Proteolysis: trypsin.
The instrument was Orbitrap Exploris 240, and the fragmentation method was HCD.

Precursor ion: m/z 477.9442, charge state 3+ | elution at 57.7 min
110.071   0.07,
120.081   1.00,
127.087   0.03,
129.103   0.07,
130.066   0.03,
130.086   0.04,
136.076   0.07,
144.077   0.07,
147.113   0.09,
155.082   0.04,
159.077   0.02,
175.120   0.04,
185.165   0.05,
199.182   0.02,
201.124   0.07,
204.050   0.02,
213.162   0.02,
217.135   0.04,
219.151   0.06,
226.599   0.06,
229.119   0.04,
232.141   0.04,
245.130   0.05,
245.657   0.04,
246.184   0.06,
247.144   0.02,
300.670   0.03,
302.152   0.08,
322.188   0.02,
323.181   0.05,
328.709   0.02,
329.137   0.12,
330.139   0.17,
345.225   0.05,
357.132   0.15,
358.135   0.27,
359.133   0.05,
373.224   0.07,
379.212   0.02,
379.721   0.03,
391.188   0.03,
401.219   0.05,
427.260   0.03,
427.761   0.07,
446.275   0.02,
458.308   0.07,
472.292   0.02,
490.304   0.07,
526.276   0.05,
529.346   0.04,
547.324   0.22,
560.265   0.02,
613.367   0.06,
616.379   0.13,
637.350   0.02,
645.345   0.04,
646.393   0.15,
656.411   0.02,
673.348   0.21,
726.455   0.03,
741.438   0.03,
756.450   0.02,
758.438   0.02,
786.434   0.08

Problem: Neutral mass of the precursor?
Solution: Take the m/z, subtract 1.00728, multiply what remains by 3, and you get 1430.811 Da.

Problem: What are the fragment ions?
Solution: 110.071: H immonium, 120.081: F immonium, 127.087: internal-GP-28, 129.103: y1-18, 130.086: y1-17, 147.113: y1, 155.082: internal-GP, 185.165: internal-LV-28, 213.162: internal-LV, 217.135: internal-PF-28, 219.151: internal-FV-28, 245.130: internal-PF, 245.657: y4^2, 246.184: y2, 247.144: internal-FV, 302.152: internal-GPF, 322.188: b3, 379.212: b4, 401.219: internal-VGPF, 472.292: y4-18, 490.304: y4, 526.276: b5, 547.324: y5, 646.393: y6, 673.348: b6, 758.438: a7, 786.434: b7

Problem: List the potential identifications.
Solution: LAHGFFLVGPFVK [firm]

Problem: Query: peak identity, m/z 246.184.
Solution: The peak at m/z 246.184 comes from y2, that is, the last 2 residues (VK), charge 1+.

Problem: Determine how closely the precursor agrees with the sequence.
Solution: The error is +2.3 ppm relative to the theoretical m/z of 477.9431.

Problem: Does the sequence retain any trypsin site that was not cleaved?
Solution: Missed sites: 0.